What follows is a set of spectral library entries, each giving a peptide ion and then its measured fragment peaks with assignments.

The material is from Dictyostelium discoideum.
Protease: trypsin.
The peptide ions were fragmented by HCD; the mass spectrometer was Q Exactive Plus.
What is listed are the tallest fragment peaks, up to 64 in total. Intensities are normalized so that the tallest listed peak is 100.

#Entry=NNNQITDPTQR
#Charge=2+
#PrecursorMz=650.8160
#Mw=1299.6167
Peak m/z,rel_int,label
129.1022,5,
129.4005,4,
132.0768,5,
175.1191,18,y1
184.0729,5,
196.2498,4,
212.0661,8,b2-NH3
229.0928,19,b2
243.1085,5,int(NQ)
277.3795,3,
282.0784,4,
326.1101,7,b3-NH3
423.9897,10,
424.9924,15,
439.9835,26,
471.1973,9,b4
483.2686,7,y4-H2O
501.2771,100,y4
616.3013,8,y5
642.3130,11,p-NH3++
717.3551,35,y6
718.3494,5,
830.4423,21,y7
1072.5516,7,y9
Chance of being right: 0.99

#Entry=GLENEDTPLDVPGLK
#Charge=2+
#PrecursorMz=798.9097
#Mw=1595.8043
Peak m/z,rel_int,label
129.1024,5,y1-H2O
130.0856,4,y1-NH3
143.1180,30,a2
147.1128,11,y1
155.0816,14,int(PG)
171.1130,18,b2
181.0603,3,
183.1486,4,int(PL-CO)
199.0704,3,int(DT-H2O)
209.0551,1,
211.1436,3,int(PL)
216.0974,4,int(EN-CO)
217.0818,3,int(DT)
226.0828,10,int(EN-H2O)
227.0653,4,
240.1697,1,
244.0928,11,int(EN)
260.1980,5,y2
268.1660,9,int(PGL)
286.1755,1,
300.1555,4,b3
317.2187,8,y3
326.1710,19,int(PLD)
338.0992,4,
351.1652,1,
355.1250,3,int(ENE-H2O)
359.1203,2,int(NED)
369.1776,4,int(DVPG)
373.1358,1,int(ENE)
395.1166,2,
396.2608,4,y4-H2O
397.1712,3,b4-NH3
397.2458,3,y4-NH3
414.2034,2,
414.2712,100,y4
425.2393,4,int(PLDV)
427.2181,3,int(DTPL)
460.1682,3,int(NEDT)
498.2201,2,
513.3398,17,y5
526.2138,3,b5-NH3
543.2409,9,b5
571.1979,1,
628.3668,7,y6
641.2406,3,b6-NH3
658.2692,4,b6
713.8584,4,y13++
714.3694,2,
724.2773,2,
741.3002,3,b7-H2O
742.2910,6,b7-NH3
759.3170,10,b7
761.0428,2,
781.4427,3,
789.9046,9,p-H2O++
790.4010,12,p-NH3++
838.5038,44,y8
939.5510,15,y9
1054.5792,18,y10
1084.4780,4,b10
1165.5514,4,
1166.5411,4,
1183.5669,14,
1297.6593,5,y12
Chance of being right: 0.99

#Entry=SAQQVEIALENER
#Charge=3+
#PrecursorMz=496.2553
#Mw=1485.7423
Peak m/z,rel_int,label
129.0659,7,
129.1025,25,
130.0858,7,
131.0811,18,a2
136.0755,22,
143.1177,12,
147.1125,15,
157.1333,22,int(IA-CO)
158.0922,6,y1-NH3
159.0761,14,b2
173.1285,69,
174.0669,6,
174.1485,18,
175.1195,37,y1
178.0536,41,
183.1129,7,
185.1283,18,int(IA)
186.1239,5,
187.1443,6,
197.1287,6,
199.1798,7,
201.1237,42,int(VE-CO)
210.0257,26,
212.0403,7,
215.1387,15,int(EI-CO)
228.1345,5,int(QV)
229.1180,14,int(VE)
239.1151,5,
240.0970,6,
243.1335,5,int(EI)
257.1242,5,int(QQ)
260.1982,4,
287.1355,14,b3
304.1620,14,y2
330.6698,17,y5++
339.1664,6,int(QVE-H2O)
357.1780,6,int(QVE)
366.1869,6,y6++
378.6999,8,
390.2111,6,
401.1799,4,y3-NH3
414.2187,18,y7-NH3++
415.1959,14,b4
418.2063,45,y3
419.5946,5,
469.2306,5,
479.2056,7,
503.2919,8,
514.2644,19,b5
529.2388,5,y4-H2O
547.2474,100,y4
625.2946,6,b6-H2O
643.3062,40,b6
644.8333,5,
660.3308,85,y5
703.4103,6,
731.3690,70,y6
756.3893,21,b7
790.4460,44,
822.4500,5,
827.4282,26,b8
844.4581,14,y7
974.5157,4,
1273.6904,4,
Chance of being right: 0.99

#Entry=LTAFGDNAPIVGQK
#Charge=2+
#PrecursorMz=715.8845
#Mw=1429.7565
Peak m/z,rel_int,label
129.1026,23,y1-H2O
130.0867,17,y1-NH3
131.0851,13,
133.1010,8,
136.0755,7,
142.1228,20,
145.0975,9,int(TA-CO)
147.1129,28,y1
149.0961,4,
152.1065,10,
161.0950,4,
173.0921,4,int(TA)
177.0905,4,
178.0533,35,
183.1155,4,
183.1495,20,int(PI-CO)
185.1316,5,
186.0872,9,int(NA)
187.1440,31,a2
191.1185,23,int(AF-CO)
197.1287,100,b2-H2O
210.0246,16,
211.1456,14,int(PI)
215.1391,32,b2
219.1130,9,int(AF)
244.1654,24,
257.1605,4,y2-H2O
258.1458,9,y2-NH3
268.1654,75,b3-H2O
275.1709,8,y2
285.1558,4,int(VGQ)
286.1764,10,b3
287.0980,4,int(GDN)
310.2136,10,int(PIV)
320.1249,4,int(FGD)
332.1926,80,y3
358.1370,8,int(GDNA)
384.1669,7,
405.2487,17,a4
412.1605,14,
431.2621,45,y4
433.2469,10,b4
460.1841,4,
495.2946,8,int(PIVGQ)
513.2101,4,
550.8361,16,
551.3445,8,
573.3040,17,y11++
605.2935,4,b6
608.8190,27,y12++
641.3995,85,y6
659.3530,9,
706.3483,11,
706.8792,18,p-H2O++
712.4353,22,y7
772.3581,4,b8-H2O
773.3544,10,b8-NH3
790.3775,12,b8
826.4799,19,y8
941.5036,19,y9
998.5262,75,y10
1099.5814,10,b11
1145.5906,34,y11
1216.6434,16,y12
Chance of being right: 0.99

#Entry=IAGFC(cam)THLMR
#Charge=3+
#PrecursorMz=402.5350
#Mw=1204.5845
Peak m/z,rel_int,label
129.0660,33,
129.1024,41,
130.0858,20,
133.0428,9,imm C(cam)
133.0854,23,
136.0754,27,
143.1175,11,
144.0473,19,
147.1124,25,
157.1328,29,a2
158.0920,9,y1-NH3
160.0430,9,
173.1286,68,
175.1191,77,y1
176.0200,10,
177.1009,9,
178.0532,61,
185.1285,9,b2
199.1082,10,
199.1808,9,
201.1234,100,
207.0312,20,
210.0250,36,
212.1020,8,
229.1190,9,
233.1661,9,
234.0178,11,
239.1488,19,
240.0978,32,
248.0337,7,
262.0496,79,
263.1501,7,
288.0659,9,
288.2033,76,
289.0719,44,
294.1818,41,
302.0816,23,
303.1869,71,
306.1580,8,y2
345.0992,17,
354.0594,8,
384.1981,11,
385.2098,51,
387.1683,27,
407.2658,8,
409.1951,10,y6++
419.2460,9,y3
504.2711,8,
508.3144,8,
511.2396,44,y8++
516.8102,8,
546.7612,54,y9++
548.3543,89,
556.3035,21,y4
559.3393,8,
575.3435,10,
577.3021,9,
578.3302,25,
602.3560,7,
605.3661,94,
657.3500,23,y5
690.3507,8,
692.4011,19,
817.3778,8,y6
Chance of being right: 0.99